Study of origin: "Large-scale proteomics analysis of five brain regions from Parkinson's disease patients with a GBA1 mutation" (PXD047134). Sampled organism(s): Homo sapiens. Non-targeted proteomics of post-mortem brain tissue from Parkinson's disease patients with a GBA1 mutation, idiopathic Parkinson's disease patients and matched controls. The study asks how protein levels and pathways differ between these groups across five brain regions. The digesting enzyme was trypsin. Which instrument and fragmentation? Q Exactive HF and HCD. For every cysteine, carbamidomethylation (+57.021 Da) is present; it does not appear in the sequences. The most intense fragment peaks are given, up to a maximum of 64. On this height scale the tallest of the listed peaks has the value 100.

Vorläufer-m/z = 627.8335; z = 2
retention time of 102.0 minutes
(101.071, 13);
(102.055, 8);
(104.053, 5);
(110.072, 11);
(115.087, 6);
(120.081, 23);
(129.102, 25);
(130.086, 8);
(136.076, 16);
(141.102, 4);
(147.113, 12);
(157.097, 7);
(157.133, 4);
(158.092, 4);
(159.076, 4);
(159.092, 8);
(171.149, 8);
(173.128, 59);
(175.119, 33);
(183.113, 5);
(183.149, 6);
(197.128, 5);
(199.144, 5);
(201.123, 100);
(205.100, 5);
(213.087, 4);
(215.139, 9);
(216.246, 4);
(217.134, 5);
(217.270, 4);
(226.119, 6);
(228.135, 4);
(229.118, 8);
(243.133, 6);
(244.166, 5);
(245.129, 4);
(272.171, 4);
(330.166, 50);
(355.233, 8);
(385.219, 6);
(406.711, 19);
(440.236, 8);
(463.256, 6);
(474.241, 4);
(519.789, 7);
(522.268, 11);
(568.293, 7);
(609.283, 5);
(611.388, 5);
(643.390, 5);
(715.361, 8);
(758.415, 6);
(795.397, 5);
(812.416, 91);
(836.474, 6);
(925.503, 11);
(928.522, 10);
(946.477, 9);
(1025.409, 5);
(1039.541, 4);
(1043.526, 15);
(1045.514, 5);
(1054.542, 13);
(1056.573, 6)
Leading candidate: SLELPFQGAHR, probability 0.99
Monoisotopic mass: 1253.6517 Da | Mass error: +0.6 ppm | Explained intensity: 64% | Bonds covered: 7 of 10 | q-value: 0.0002 | From protein: Myelin-associated glycoprotein (MAG, P20916) | Residues: 498-508 | Species: Homo sapiens | Precursor neutral mass: 1253.652 Da
Annotated peaks:
(101.071, 13) "imm(Q)";
(102.055, 8) "imm(E)";
(104.053, 5) "unassigned";
(110.072, 11) "imm(H)";
(115.087, 6) "unassigned";
(120.081, 23) "imm(F)";
(129.102, 25) "unassigned";
(130.086, 8) "unassigned";
(136.076, 16) "unassigned";
(141.102, 4) "unassigned";
(147.113, 12) "unassigned";
(157.097, 7) "unassigned";
(157.133, 4) "unassigned";
(158.092, 4) "y1-NH3";
(159.076, 4) "unassigned";
(159.092, 8) "unassigned";
(171.149, 8) "unassigned";
(173.128, 59) "a2";
(175.119, 33) "y1";
(183.113, 5) "b2-H2O";
(183.149, 6) "unassigned";
(197.128, 5) "unassigned";
(199.144, 5) "unassigned";
(201.123, 100) "b2";
(205.100, 5) "unassigned";
(213.087, 4) "unassigned";
(215.139, 9) "int. LE-CO";
(216.246, 4) "unassigned";
(217.134, 5) "int. PF-CO";
(217.270, 4) "unassigned";
(226.119, 6) "unassigned";
(228.135, 4) "unassigned";
(229.118, 8) "unassigned";
(243.133, 6) "int. LE";
(244.166, 5) "unassigned";
(245.129, 4) "int. PF";
(272.171, 4) "unassigned";
(330.166, 50) "b3";
(355.233, 8) "unassigned";
(385.219, 6) "unassigned";
(406.711, 19) "y7 2+";
(440.236, 8) "y4";
(463.256, 6) "y8 2+";
(474.241, 4) "unassigned";
(519.789, 7) "unassigned";
(522.268, 11) "unassigned";
(568.293, 7) "y5";
(609.283, 5) "unassigned";
(611.388, 5) "unassigned";
(643.390, 5) "unassigned";
(715.361, 8) "y6";
(758.415, 6) "unassigned";
(795.397, 5) "y7-NH3";
(812.416, 91) "y7";
(836.474, 6) "unassigned";
(925.503, 11) "y8";
(928.522, 10) "unassigned";
(946.477, 9) "unassigned";
(1025.409, 5) "unassigned";
(1039.541, 4) "unassigned";
(1043.526, 15) "unassigned";
(1045.514, 5) "unassigned";
(1054.542, 13) "y9";
(1056.573, 6) "unassigned"